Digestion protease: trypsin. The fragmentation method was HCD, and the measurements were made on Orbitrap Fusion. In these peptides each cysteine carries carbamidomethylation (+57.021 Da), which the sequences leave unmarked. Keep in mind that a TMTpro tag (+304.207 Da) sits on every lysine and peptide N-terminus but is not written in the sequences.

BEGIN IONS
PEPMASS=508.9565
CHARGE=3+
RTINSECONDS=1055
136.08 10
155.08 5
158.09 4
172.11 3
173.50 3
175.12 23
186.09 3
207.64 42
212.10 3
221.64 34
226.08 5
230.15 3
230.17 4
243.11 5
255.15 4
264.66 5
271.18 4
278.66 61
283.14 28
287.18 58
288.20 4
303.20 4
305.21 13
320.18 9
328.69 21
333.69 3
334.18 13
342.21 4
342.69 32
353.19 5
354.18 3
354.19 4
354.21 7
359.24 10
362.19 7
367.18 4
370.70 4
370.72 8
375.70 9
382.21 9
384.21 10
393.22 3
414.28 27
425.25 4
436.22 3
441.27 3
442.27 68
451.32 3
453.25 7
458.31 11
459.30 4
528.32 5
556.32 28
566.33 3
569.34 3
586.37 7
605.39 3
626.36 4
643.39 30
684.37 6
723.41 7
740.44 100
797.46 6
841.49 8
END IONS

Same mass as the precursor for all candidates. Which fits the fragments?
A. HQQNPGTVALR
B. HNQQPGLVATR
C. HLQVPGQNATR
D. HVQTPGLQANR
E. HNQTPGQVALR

E
For the b and y ions, the match counts are 6 for A, 8 for B, 4 for C, 4 for D and 16 for E.

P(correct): 99%
Peak assignments: {"155.08": "internal PG", "158.09": "y1-NH3", "175.12": "y1", "186.09": "internal GQ", "221.64": "b1++", "243.11": "internal NQ", "271.18": "y2-NH3", "278.66": "b2++", "283.14": "internal PGQ", "288.20": "y2", "305.21": "whole tag", "333.69": "b3-H2O++", "334.18": "b3-NH3++", "342.21": "y3-NH3", "342.69": "b3++", "359.24": "y3", "370.72": "y7++", "382.21": "internal PGQV", "384.21": "b4-H2O++", "393.22": "b4++", "414.28": "a1", "442.27": "b1", "453.25": "internal PGQVA", "458.31": "y4", "528.32": "a2", "556.32": "b2", "566.33": "internal PGQVAL", "569.34": "y5-NH3", "586.37": "y5", "626.36": "y6-NH3", "643.39": "y6", "684.37": "b3", "723.41": "y7-NH3", "740.44": "y7", "841.49": "y8"}